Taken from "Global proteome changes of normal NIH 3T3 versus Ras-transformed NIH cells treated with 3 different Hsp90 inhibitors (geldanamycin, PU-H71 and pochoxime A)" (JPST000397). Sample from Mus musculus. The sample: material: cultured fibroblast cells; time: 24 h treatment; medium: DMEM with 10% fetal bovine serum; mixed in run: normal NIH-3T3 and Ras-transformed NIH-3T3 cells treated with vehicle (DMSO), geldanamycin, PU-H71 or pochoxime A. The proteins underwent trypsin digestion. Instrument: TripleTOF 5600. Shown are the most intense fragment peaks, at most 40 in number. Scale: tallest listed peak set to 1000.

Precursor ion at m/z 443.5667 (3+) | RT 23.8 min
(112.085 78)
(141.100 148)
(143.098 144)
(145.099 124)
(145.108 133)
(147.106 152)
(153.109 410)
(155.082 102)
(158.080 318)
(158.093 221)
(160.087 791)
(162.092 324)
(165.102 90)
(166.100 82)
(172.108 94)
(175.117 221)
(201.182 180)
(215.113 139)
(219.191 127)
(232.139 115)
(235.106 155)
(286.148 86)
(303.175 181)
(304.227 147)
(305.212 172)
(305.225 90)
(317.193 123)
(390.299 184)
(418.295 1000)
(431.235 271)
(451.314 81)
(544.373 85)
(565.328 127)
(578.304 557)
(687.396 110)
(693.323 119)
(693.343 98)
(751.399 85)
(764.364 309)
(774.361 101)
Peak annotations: 112.085 R-NH3 immonium | 158.093 y(1)-NH3 | 175.117 y(1) | 215.113 y(2)-NH3 | 232.139 y(2) | 286.148 y(3)-NH3 | 303.175 y(3) | 305.212 tag ion | 390.299 a(1) | 418.295 b(1) | 431.235 y(4) | 565.328 b(2) | 578.304 y(5) | 687.396 b(4)-CH4SO | 693.323 y(6) | 751.399 b(4) | 764.364 y(7)
Putative peptide: [iTRAQ8plex]-LM[Oxidation]ADFQAGR (confidence 0.99)
Modifications: an iTRAQ 8-plex tag on the N-terminus and oxidation on M2
Chemical formula: C50[13C]7H93N16[15N]O17S
Intensity explained: 49%
Source protein: Plectin (Plec, Q9QXS1)
Protein positions: 3748-3756
Species: Mus musculus
Observed mass: 1327.678 Da